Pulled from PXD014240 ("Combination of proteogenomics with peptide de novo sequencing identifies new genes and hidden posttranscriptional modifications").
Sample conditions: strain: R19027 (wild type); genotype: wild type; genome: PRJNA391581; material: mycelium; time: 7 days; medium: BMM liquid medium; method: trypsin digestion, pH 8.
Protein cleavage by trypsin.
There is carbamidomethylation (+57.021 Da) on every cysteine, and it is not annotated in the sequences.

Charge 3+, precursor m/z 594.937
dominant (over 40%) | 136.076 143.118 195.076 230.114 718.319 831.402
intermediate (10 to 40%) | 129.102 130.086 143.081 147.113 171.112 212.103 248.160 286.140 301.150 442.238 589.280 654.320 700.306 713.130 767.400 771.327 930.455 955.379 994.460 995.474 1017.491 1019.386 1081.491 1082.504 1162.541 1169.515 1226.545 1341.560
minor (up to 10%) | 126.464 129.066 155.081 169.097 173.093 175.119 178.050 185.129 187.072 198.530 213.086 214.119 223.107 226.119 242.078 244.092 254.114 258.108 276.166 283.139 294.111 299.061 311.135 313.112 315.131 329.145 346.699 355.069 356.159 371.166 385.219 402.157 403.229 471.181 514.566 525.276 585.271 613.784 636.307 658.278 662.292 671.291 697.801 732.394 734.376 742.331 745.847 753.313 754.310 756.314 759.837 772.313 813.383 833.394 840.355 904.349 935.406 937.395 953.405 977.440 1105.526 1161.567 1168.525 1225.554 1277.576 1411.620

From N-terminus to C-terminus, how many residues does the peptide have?
Number of residues: 17.

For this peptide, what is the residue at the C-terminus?
Lysine, written K.

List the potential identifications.
TQAAADGSSYLEM[+15.9949]GHTK, very high

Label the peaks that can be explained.
* 129.102 = y1-H2O
* 130.086 = y1-NH3
* 136.076 = imm(Y)
* 143.081 = int AA
* 147.113 = y1
* 187.072 = int AD
* 212.103 = b2-H2O
* 213.086 = b2-NH3
* 214.119 = int AAA
* 230.114 = b2
* 244.092 = int ADG
* 248.160 = y2
* 258.108 = int AAD
* 283.139 = b3-H2O
* 286.140 = y5-H2O++
* 301.150 = b3
* 315.131 = int AADG
* 329.145 = int AAAD
* 385.219 = y3
* 442.238 = y4
* 525.276 = y5-CH4SO
* 589.280 = y5
* 654.320 = y6-CH4SO
* 697.801 = y13-NH3++
* 700.306 = y6-H2O
* 718.319 = y6
* 767.400 = y7-CH4SO
* 771.327 = b9-H2O
* 772.313 = b9-NH3
* 831.402 = y7
* 977.440 = y8-NH3
* 994.460 = y8
* 1081.491 = y9
* 1168.525 = y10
* 1225.554 = y11
* 1341.560 = b13
* 1411.620 = y13